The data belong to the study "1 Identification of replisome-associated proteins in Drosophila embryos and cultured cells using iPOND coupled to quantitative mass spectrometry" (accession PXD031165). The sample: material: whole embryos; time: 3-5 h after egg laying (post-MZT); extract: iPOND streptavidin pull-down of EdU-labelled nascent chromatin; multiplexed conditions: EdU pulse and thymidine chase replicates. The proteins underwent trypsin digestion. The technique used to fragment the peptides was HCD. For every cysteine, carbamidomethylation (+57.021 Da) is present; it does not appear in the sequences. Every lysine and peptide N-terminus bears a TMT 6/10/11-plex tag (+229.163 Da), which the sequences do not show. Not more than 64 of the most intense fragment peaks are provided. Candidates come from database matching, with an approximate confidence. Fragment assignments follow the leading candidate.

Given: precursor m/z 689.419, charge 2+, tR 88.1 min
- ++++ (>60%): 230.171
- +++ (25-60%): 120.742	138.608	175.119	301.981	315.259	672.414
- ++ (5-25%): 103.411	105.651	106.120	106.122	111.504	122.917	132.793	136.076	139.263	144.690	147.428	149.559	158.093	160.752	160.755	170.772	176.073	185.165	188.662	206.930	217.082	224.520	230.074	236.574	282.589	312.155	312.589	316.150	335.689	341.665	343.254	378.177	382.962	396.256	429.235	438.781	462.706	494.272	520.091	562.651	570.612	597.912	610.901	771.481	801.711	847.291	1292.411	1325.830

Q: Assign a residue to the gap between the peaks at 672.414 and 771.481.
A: Delta = 99.067; match: valine (V) (residue mass 99.068).

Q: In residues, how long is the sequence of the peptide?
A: Residue count: 10.

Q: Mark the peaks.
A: 175.119 [y1 +R], 494.272 [y4 +VYG], 343.254 [b1 +I], 672.414 [b4 +ISE], 771.481 [b5 +V], 158.093 [y1-17], 378.177 [y3-17], 315.259 [a1], 316.150 [internal SEV], 429.235 [internal ISEV], 136.076 [imm Y], 230.171 [tag ion]

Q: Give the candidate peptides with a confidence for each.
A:
1. IISEVLVYGR (98%)

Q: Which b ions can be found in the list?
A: b1, b4 and b5.

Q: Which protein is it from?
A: Uncharacterized protein, isoform F (Dmel\CG4004, Q9VYJ6), residues 335 to 344 (other genes whose proteins hold it: 3).

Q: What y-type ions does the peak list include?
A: y1 and y4.